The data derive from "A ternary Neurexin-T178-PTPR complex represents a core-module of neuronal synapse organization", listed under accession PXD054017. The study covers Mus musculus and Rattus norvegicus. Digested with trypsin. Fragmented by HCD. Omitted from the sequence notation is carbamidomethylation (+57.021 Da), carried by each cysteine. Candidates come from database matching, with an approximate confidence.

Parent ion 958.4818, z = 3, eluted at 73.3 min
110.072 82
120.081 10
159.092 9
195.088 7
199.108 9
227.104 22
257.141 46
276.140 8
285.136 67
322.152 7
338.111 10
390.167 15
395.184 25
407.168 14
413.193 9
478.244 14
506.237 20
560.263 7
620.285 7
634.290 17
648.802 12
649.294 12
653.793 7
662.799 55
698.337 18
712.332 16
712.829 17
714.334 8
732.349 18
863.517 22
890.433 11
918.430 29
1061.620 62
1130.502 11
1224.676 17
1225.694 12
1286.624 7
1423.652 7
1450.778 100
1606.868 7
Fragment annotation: {"863.517": "y7", "1061.620": "y9", "1224.676": "y10", "1450.778": "y12", "1606.868": "y14", "285.136": "b2", "413.193": "b3", "560.263": "b4", "732.349": "b6", "918.430": "b7", "1130.502": "b9", "634.290": "b10²⁺", "662.799": "b11²⁺", "1423.652": "b12", "712.332": "b12²⁺", "395.184": "b3-H2O", "322.152": "b5-H2O²⁺", "714.334": "b6-H2O", "653.793": "b11-H2O²⁺", "257.141": "a2", "890.433": "a7", "195.088": "int. HG", "199.108": "int. PT", "227.104": "int. PE", "390.167": "int. PEY", "407.168": "int. PDHG", "506.237": "int. PDHGV", "110.072": "H immonium", "120.081": "F immonium", "159.092": "W immonium", "712.829": "b12²⁺ isotope"}
Rank 1: HFQFTAWPDHGVPEYPTPFLAFLR, probability 0.99
Modified residues: none | Formula: C141H189N33O33 | Precursor error: +3.8 ppm | Explained intensity: 88% | Bonds covered: 12 of 23 | Neutral mass: 2872.424 Da | Order taken from the database: H1-F2, T5-A6, P8-D9, P13-E14, P16-T17, P18-R24